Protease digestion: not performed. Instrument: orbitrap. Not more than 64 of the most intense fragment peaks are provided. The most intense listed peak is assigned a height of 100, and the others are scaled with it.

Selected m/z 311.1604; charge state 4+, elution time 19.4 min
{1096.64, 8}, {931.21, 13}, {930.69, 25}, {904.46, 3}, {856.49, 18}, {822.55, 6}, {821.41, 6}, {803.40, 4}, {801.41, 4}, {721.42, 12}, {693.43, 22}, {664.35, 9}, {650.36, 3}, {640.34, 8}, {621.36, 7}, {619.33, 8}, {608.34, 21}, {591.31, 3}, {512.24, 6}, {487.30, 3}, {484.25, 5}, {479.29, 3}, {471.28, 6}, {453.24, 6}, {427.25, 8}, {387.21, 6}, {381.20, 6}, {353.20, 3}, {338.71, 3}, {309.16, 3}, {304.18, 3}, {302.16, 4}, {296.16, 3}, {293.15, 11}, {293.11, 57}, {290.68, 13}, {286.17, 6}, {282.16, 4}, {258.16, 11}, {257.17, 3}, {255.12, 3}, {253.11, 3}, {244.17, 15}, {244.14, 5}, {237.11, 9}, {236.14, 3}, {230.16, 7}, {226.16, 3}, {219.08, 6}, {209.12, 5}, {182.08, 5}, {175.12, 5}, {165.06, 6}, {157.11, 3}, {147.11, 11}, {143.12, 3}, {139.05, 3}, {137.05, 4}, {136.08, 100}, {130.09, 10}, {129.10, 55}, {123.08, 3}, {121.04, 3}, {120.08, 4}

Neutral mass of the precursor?
(m/z − 1.00728) × 4 = 1240.612 Da.

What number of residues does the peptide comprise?
The peptide is 9 residues long.

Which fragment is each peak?
* 182.08 = y1 +Y
* 821.41 = y6
* 258.16 = b2 +RT
* 664.35 = b5 +YSR
* 801.41 = b6 +H
* 293.15 = y2-NH3
* 803.40 = y6-H2O
* 230.16 = a2
* 381.20 = int SRH
* 512.24 = int SRHM
* 136.08 = imm. Y

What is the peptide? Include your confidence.
1) RTYSRHMKY | 99%

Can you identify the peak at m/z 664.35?
The signal at m/z 664.35 is annotated b5: the first 5 residues (RTYSR), charge 1+.

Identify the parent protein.
E3 ubiquitin-protein ligase TRIM34 (TRIM34, Q9BYJ4), residues 368 to 376.

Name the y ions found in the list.
y1 and y6.